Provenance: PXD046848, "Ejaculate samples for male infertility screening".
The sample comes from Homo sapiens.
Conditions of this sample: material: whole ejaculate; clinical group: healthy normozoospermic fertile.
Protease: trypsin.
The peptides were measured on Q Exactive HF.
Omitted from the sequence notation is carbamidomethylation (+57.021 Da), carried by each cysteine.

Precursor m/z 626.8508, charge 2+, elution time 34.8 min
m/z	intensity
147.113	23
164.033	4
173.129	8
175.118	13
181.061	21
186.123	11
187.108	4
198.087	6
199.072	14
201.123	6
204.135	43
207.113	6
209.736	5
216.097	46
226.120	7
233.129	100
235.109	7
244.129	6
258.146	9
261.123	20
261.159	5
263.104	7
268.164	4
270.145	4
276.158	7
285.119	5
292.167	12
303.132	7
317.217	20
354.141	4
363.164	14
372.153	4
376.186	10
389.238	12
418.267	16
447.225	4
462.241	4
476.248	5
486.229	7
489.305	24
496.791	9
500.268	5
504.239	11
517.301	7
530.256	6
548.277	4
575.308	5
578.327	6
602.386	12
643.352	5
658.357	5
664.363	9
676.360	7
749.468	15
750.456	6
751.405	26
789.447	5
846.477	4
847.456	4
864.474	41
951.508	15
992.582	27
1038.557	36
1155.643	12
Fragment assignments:
147.11: y1
186.12: y2-H2O
187.11: y2-NH3
204.14: y2
233.13: a2
235.11: internal DF-CO
244.13: internal KD
261.12: b2
261.16: internal FI
263.10: internal DF
292.17: internal YK
317.22: y3
376.19: internal DFI
418.27: y4
447.23: internal DFIA
476.25: a4
486.23: b4-H2O
489.31: y5
496.79: y9++
504.24: b4
578.33: y10++
602.39: y6
749.47: y7
846.48: y8-H2O
847.46: y8-NH3
864.47: y8
992.58: y9
1155.64: y10
Peptide matches:
- PYKDFIATLGK (99%)
Mods: none
Mass error: +0.6 ppm
Source protein: Prostatic acid phosphatase (ACP3, P15309)
Location: 183-193
Precursor neutral mass: 1251.687 Da
Peptide ends: one end was not made by the enzyme
Residues whose order the peaks leave open: none